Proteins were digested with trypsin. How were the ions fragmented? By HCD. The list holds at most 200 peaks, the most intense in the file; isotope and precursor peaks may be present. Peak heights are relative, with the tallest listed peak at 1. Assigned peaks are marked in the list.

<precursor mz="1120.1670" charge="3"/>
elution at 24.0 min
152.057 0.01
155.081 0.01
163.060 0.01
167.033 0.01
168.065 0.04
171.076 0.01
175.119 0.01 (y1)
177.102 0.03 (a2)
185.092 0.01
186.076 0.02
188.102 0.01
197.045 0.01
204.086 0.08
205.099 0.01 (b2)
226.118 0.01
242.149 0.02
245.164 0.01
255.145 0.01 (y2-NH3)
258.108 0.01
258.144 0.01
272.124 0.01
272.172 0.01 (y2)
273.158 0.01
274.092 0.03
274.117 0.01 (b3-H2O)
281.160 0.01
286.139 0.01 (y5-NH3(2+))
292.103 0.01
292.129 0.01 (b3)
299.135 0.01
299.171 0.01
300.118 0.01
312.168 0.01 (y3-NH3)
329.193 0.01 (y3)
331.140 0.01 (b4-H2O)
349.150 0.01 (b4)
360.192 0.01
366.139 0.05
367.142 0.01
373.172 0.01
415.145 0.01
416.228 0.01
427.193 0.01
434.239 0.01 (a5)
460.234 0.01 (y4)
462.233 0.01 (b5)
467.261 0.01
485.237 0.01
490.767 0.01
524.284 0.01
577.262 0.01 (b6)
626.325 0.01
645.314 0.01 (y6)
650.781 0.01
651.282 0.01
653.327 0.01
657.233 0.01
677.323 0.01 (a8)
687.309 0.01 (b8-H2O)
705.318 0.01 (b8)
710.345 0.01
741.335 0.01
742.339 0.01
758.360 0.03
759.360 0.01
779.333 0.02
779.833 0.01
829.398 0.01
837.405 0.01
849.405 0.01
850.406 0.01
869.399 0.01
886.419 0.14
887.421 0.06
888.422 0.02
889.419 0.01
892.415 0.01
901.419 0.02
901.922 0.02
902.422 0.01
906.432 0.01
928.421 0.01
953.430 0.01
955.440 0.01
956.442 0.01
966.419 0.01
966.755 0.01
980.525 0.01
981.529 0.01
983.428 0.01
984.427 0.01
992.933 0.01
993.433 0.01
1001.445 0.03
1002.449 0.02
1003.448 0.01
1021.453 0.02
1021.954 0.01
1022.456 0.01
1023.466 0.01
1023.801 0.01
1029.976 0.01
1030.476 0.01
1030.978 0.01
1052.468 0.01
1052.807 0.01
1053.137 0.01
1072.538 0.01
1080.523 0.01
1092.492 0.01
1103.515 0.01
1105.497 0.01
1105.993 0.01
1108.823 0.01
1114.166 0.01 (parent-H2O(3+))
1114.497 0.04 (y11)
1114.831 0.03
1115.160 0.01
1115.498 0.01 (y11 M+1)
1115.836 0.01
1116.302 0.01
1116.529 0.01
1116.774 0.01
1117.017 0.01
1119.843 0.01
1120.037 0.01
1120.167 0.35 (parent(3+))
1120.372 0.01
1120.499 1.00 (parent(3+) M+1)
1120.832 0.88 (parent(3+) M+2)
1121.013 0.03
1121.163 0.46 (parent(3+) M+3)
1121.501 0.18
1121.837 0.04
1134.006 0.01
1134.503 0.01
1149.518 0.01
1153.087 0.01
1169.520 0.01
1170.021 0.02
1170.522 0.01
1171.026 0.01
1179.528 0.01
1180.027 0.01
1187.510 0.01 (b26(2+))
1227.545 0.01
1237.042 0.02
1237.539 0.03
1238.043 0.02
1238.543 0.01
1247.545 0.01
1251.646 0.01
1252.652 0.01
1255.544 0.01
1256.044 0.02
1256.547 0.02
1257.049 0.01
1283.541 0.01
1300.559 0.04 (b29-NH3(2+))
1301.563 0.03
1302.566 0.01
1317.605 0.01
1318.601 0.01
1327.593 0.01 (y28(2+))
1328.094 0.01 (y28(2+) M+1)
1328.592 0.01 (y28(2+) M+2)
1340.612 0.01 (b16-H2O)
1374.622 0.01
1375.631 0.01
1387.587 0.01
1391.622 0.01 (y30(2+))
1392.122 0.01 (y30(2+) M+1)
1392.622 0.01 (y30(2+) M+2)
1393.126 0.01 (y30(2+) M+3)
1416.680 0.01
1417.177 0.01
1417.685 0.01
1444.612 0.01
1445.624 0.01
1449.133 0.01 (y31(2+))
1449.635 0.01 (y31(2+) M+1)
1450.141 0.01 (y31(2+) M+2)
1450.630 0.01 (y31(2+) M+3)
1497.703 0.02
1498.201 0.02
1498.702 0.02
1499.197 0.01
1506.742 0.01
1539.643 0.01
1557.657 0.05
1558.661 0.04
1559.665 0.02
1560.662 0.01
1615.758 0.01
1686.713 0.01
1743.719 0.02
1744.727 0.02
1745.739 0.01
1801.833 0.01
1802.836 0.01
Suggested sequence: GFSGLDGAKGDAGPAGPKGEPGS[+79.9663]PGEN[+0.9840]GAPGQMGPR
Reliability: more likely than not, 70%
Other candidates: GFSGLDGAKGDAGPAGPKGEPGS[+79.9663]PGENGAPGQ[+0.9840]MGPR, less likely, 5%
Measured neutral mass: 3357.479 Da